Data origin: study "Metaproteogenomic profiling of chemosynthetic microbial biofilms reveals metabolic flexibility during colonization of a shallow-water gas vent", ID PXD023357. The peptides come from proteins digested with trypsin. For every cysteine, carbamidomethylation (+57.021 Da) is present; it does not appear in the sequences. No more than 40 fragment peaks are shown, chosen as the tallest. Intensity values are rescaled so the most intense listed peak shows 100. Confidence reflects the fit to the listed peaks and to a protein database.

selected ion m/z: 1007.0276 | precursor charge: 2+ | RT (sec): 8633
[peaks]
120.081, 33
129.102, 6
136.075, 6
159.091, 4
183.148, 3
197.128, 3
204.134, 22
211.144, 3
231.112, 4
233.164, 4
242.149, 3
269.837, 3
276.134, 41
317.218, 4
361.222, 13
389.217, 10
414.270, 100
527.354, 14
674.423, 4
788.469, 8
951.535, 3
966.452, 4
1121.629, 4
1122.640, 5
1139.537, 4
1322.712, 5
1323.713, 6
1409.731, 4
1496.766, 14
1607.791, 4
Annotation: 414.270 is y4, 276.134 is b3, 120.081 is immonium F, 204.134 is y2, 1496.766 is y15, 527.354 is y5, 361.222 is a4, 389.217 is b4, 788.469 is y7, 129.102 is y1-H2O, 1323.713 is y13 isotope, 136.075 is immonium Y, 1122.640 is y10 isotope, 1322.712 is y13, 317.218 is y3, 674.423 is y6, 1607.791 is y16-NH3, 1121.629 is y10, 1409.731 is y14, 951.535 is y8, 242.149 is IQ internal, 211.144 is LP internal, 183.148 is LP-CO internal
Rank 1: AGFIQSSGGSGLYNFLPLGK, confident, 99%
PTMs: none | Mass error: +1.9 ppm | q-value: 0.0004 | Measured neutral mass: 2012.041 Da | Residues the ladder does not order: A1-F3, G8-S10, G11-L12, G19-K20